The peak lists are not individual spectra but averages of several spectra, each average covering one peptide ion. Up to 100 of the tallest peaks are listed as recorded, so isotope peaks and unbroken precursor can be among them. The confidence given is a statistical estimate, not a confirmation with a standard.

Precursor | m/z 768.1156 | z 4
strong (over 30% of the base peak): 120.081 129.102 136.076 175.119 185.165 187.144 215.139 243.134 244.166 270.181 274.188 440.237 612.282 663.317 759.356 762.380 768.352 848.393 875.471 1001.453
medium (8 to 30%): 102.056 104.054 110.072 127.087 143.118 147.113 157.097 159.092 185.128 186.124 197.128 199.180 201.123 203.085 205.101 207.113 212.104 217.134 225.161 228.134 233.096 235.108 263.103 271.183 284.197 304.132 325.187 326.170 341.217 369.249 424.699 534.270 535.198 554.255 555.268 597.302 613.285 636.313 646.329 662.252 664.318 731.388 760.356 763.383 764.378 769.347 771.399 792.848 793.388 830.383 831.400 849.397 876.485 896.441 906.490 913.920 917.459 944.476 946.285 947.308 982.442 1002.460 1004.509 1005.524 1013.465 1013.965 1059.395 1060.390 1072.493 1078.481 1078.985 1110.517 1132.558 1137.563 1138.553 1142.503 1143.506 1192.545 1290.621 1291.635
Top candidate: GVIVAMTLEEAEAAVHDM(ox)LAGN(deam)AFGDAGHR
Confidence in the match: high, 90%
PTMs: oxidation on M18 and deamidation on N22
Chemical formula: C130H205N37O45S2
Intensity explained: 29%
Cleavages seen: 11 of 29
Source protein: Phosphoribosylamine--glycine ligase (purD, P15640)
Position in protein: 154-183
Protein's organism: Escherichia coli
Order not shown by the fragments: G1-V2, A5-E9, E10-E12, A13-N22, A27-H29
Ion assignments: 175.119 = y1 +R, 440.237 = y4 +AGH, 555.268 = y5 +D, 612.282 = y6 +G, 759.356 = y7 +F, 830.383 = y8 +A, 913.920 = y18++, 1078.481 = y21++ +EAE, 157.097 = b2 +GV, 270.181 = b3 +I, 369.249 = b4 +V, 129.102 = a2, 284.197 = int(IVA), 304.132 = int(AMT), 102.056 = Imm-E, 104.054 = Imm-M, 110.072 = Imm-H, 120.081 = Imm-F, 271.183 = b3 13C, 613.285 = y6 13C, 760.356 = y7 13C, 831.400 = y8 13C, 1078.985 = y21++ 13C

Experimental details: The sample material stems from Escherichia coli. The data were collected using HCD fragmentation.